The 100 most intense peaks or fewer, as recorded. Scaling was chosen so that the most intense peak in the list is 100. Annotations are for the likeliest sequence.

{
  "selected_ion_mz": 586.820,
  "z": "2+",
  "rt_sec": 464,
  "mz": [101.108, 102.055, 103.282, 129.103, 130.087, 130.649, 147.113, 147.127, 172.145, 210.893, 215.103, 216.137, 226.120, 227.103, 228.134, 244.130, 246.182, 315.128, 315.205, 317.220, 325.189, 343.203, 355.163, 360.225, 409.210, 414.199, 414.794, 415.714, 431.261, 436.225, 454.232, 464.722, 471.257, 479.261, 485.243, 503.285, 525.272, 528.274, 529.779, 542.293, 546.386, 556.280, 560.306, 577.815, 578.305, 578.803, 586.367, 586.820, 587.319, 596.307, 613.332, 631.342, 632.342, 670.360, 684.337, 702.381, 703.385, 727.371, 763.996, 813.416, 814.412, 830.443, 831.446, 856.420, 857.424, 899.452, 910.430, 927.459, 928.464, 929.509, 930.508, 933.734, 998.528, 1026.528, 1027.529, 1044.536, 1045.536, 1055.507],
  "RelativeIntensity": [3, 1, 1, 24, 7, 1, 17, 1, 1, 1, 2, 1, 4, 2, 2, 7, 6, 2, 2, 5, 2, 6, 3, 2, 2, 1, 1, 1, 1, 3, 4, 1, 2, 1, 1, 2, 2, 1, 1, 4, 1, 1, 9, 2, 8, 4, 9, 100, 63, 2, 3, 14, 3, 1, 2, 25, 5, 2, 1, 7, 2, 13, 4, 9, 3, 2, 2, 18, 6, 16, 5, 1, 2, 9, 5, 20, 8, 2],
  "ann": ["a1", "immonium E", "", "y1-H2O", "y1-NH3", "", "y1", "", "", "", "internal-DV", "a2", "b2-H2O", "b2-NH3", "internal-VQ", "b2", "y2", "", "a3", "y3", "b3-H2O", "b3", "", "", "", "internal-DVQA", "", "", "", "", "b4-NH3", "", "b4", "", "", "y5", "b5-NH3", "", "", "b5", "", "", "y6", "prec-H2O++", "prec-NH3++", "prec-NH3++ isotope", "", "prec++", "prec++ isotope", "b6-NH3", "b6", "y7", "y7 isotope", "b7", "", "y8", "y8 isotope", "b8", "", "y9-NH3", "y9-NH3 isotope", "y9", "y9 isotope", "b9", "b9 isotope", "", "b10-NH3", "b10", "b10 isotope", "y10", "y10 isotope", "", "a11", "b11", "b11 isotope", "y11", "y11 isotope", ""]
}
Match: KDVQAAGGEAVK
Match confidence: high
Elemental formula: C49H85N15O18
Monoisotopic mass: 1171.6197 Da
Bond coverage: 11 of 11
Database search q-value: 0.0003
Protein match: Heterodisulfide reductase subunit E (C3Y92_17690, A0A4P6HNY6)
Cleavage: one end was not made by the enzyme

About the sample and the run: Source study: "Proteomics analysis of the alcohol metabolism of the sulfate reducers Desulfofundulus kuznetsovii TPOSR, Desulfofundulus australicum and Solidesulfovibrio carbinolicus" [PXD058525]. Conditions of this sample: material: cells; genotype: wild type; treatment: electron donor: methanol; dose: 20 mM; medium: sulfate basal medium with cobalt and vitamin B12; time: mid-exponential phase. Proteolysis: trypsin. Fragmentation: HCD; instrument: Orbitrap Exploris 480.